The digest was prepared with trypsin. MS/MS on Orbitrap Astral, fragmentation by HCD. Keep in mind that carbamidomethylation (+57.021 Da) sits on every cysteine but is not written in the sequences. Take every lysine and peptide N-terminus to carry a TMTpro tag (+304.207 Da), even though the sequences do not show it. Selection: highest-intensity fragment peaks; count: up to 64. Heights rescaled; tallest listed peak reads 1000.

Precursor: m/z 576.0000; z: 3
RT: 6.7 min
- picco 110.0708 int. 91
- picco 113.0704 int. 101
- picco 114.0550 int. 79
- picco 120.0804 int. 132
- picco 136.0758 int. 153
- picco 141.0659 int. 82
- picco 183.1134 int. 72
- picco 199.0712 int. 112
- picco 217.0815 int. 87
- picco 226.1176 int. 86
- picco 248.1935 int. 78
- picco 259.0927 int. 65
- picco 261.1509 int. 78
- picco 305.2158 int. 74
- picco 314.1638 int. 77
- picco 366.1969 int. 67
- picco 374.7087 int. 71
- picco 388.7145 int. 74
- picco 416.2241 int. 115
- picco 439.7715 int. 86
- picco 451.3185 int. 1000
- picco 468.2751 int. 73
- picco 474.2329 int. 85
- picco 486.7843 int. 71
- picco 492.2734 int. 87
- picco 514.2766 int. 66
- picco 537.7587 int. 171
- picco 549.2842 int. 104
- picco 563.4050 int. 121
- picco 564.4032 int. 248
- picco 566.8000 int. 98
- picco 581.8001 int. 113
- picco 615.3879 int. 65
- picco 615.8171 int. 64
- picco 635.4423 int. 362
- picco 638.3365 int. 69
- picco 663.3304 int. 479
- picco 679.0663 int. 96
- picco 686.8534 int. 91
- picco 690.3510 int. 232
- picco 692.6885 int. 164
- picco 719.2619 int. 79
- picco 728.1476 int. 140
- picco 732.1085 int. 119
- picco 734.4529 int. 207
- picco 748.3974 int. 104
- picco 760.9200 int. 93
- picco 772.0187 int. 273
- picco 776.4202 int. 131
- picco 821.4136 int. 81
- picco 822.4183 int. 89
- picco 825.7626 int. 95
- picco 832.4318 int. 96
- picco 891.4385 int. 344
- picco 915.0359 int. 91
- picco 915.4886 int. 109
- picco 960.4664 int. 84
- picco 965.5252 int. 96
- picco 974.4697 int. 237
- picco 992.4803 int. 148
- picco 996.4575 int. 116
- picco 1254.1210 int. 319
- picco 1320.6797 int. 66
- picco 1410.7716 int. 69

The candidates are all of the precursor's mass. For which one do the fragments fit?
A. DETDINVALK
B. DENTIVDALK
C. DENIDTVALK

Choose C, DENIDTVALK. Matches (b and y ions) = 5 for A, 5 for B and 8 for C.

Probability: 99%
Fragment matches:
tag ion: 305.2158
y1: 451.3185
b2: 549.2842
y2: 564.4032
y3: 635.4423
b3: 663.3304
b4: 776.4202
b5: 891.4385
b6-H2O: 974.4697
b6: 992.4803